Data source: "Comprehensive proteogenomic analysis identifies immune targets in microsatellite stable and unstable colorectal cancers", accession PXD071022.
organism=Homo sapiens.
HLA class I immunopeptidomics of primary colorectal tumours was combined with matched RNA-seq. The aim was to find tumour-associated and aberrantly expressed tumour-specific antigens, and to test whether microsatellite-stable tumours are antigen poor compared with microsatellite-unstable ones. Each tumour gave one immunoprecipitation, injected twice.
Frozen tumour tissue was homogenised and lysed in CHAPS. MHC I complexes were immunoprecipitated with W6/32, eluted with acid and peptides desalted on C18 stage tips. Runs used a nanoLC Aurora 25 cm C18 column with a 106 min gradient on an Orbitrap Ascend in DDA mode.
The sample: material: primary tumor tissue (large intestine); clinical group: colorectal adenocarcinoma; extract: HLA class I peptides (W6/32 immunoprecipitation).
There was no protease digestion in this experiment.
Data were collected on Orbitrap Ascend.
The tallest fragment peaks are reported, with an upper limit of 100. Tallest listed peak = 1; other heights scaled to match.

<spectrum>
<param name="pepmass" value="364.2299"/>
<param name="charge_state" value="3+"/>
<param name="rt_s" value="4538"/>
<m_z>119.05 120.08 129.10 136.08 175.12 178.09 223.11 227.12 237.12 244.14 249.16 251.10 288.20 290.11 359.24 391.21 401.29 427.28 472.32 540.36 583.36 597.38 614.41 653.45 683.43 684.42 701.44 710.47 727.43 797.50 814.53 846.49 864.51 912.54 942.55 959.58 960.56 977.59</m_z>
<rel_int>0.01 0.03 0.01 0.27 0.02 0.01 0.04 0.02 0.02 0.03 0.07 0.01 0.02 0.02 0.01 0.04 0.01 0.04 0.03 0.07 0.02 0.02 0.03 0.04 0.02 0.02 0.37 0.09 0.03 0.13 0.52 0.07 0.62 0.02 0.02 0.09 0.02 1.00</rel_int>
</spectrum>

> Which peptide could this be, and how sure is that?
LIYSGRLRL
Probability correct: 0.99

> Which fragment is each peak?
y8 977.59
y7 864.51
y6 701.44
immonium Y 136.08
b8 959.58
y4-NH3 540.36
y7-H2O 846.49
int(YS-CO) 223.11
y5 614.41
y6-H2O 683.43
y5-NH3 597.38
b8-NH3 942.55
y6-NH3 684.42
y8-NH3 960.56
y2 288.20
y3 401.29
int(YS) 251.10

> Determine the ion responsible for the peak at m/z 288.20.
m/z 288.20 = y2; the last 2 residues (RL), charge 1+.

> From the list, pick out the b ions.
b8.